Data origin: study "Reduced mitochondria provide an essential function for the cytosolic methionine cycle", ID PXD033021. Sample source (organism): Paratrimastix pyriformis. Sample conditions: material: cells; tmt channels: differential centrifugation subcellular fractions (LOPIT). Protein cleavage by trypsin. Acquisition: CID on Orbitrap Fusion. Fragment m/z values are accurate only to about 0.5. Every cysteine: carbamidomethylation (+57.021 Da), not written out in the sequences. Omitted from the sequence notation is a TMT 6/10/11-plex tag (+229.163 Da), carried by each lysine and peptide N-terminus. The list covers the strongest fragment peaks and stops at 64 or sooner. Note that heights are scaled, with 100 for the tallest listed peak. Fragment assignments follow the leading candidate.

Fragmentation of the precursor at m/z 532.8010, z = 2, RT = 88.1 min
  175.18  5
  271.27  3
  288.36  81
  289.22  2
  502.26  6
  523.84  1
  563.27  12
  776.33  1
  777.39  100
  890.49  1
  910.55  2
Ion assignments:
  175.18 y1
  288.36 y2
  502.26 y4
  563.27 b3
  777.39 b5
  890.49 b6
  271.27 y2-NH3
Proposed peptide: FADVDIR - confident
Chemical formula: C45[13C]4H78N11[15N]O14
Monoisotopic mass: 1063.5865 Da
Error: +0.9 ppm
Share of listed intensity explained: 97%
Backbone bonds with an ion: 3 of 6
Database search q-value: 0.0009
Protein match: 40S ribosomal protein S16-1 (PAPYR_5594, A0ABQ8UHB8)
Position in protein: 61-67
Taxon: Paratrimastix pyriformis